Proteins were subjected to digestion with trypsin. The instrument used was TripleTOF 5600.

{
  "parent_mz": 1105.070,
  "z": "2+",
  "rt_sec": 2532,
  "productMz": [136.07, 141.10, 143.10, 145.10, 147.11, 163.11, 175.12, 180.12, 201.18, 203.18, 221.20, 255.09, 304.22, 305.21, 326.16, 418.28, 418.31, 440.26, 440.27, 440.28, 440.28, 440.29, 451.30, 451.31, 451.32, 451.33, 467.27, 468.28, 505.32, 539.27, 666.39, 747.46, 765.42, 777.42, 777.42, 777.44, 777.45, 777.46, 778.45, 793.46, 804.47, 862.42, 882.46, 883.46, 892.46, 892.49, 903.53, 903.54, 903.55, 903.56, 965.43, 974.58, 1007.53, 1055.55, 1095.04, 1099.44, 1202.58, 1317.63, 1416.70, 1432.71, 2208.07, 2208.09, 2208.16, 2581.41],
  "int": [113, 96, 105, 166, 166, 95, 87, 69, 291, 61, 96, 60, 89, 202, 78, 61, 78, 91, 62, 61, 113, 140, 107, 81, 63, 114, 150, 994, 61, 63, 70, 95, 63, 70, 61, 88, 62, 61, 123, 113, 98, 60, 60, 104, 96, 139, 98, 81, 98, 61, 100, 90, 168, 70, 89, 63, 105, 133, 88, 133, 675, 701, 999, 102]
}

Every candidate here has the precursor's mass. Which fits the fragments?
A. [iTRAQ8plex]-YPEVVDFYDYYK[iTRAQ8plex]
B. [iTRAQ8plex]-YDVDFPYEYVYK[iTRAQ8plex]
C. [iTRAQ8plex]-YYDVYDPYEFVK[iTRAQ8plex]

Selected: A, [iTRAQ8plex]-YPEVVDFYDYYK[iTRAQ8plex]. The counts of b and y ions that match are 12 for A, 2 for B and 2 for C.

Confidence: near certain
Interpreted peaks: 136.07 -> immonium Y, 305.21 -> whole tag, 440.28 -> a1, 451.32 -> y1, 468.28 -> b1, 777.45 -> y3, 793.46 -> b4, 862.42 -> y11-18(2+), 892.46 -> y4, 892.49 -> b5, 1007.53 -> b6, 1055.55 -> y5, 1202.58 -> y6, 1317.63 -> y7, 1416.70 -> y8, 1432.71 -> b9